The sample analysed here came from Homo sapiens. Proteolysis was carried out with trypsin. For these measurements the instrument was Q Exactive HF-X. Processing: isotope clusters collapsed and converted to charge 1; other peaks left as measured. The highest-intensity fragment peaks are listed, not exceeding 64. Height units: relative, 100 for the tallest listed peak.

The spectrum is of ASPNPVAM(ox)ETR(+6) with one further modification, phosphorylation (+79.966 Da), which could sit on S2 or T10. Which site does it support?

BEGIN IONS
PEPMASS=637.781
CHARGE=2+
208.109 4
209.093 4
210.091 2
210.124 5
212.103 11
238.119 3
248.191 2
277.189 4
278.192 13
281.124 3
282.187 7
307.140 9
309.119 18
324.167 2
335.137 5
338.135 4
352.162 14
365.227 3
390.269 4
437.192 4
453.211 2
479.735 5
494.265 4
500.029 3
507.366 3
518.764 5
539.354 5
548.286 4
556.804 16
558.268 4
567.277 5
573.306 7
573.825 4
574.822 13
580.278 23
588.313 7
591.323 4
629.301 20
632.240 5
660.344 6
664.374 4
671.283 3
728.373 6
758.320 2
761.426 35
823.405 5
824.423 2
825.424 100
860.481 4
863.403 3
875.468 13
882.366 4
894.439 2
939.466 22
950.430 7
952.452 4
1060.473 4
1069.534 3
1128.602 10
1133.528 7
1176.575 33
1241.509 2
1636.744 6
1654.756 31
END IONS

Assigned site S2: AS(ph)PNPVAM(ox)ETR(+6). A modification at S2 accounts for y5 at 629.301, y7 at 825.424 and y8 at 939.466, whereas one at T10 does not.

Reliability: confident
Interpreted peaks:
282.187  y2
558.268  y4
629.301  y5
728.373  y6
825.424  y7
939.466  y8
518.764  y9++
494.265  y4-CH4SO
664.374  y6-CH4SO
761.426  y7-CH4SO
875.468  y8-CH4SO
238.119  b3-H3PO4
352.162  b4-H3PO4
548.286  b6-H3PO4